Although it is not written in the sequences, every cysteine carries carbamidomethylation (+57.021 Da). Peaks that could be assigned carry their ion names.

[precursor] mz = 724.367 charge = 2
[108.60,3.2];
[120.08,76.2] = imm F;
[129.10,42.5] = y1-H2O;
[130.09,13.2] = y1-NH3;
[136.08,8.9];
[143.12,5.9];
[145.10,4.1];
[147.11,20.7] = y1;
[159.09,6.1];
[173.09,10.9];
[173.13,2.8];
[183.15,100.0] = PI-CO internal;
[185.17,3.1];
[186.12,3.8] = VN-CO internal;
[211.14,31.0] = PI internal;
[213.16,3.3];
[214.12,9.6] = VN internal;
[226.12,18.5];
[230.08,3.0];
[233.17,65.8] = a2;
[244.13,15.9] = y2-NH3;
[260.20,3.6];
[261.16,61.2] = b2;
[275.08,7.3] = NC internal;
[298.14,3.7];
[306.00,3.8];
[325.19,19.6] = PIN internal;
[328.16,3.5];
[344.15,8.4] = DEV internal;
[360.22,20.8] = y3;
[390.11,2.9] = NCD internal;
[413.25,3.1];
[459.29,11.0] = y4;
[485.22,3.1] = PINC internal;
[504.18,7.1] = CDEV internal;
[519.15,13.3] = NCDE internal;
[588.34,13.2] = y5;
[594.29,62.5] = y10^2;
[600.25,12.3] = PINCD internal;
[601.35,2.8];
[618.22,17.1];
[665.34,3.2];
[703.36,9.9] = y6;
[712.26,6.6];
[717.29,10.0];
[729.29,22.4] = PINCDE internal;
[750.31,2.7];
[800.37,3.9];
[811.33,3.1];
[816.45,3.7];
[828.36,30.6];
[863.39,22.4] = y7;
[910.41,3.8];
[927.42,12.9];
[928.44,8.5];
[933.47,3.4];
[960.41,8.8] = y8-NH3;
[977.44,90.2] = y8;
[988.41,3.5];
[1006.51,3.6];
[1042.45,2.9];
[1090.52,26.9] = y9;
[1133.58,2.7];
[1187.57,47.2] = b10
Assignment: LFPINCDEVVNK
Probability correct: 0.99
PTMs: only the fixed ones
Formula: C64H102N16O20S
Calculated monoisotopic mass: 1446.7177 Da
Intensity explained: 80%
From protein: Coenzyme F420:L-glutamate ligase-like domain-containing protein (CD630_19530, Q187R2)
Position in protein: 252-263
Organism: Clostridioides difficile
Stretches of unproven order: L1-F2

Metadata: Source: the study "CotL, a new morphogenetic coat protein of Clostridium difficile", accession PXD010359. The sample was taken from Clostridioides difficile 630. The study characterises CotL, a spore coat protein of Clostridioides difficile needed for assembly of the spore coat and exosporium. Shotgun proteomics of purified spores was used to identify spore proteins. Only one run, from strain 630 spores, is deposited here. Sample conditions: strain: 630; material: spores; extract: total spore proteins, urea 8 M. Cleavage enzyme: trypsin. How were the spectra acquired? On Q Exactive HF, using HCD.